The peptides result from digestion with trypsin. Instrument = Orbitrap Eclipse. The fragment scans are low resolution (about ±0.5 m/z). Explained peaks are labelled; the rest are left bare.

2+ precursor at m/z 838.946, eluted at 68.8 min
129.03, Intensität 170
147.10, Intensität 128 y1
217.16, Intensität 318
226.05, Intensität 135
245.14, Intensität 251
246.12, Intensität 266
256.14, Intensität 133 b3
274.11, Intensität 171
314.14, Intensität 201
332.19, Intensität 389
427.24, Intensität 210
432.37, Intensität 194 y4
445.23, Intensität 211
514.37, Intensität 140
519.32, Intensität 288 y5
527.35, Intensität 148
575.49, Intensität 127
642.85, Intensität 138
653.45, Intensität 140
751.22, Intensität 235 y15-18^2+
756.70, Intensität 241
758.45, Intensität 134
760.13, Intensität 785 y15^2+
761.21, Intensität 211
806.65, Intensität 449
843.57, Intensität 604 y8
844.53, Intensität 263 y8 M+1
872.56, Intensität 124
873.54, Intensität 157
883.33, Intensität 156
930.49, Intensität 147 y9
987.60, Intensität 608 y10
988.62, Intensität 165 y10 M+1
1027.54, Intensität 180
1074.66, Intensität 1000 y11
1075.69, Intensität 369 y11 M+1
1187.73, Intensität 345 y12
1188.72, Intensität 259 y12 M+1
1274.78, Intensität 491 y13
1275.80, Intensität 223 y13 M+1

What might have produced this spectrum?
SAPFSLSGSPQVSLATK - 99%

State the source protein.
Centrosome-associated protein CEP250L1 (CEP250L1, S8F3G6), residues 1996 to 2012.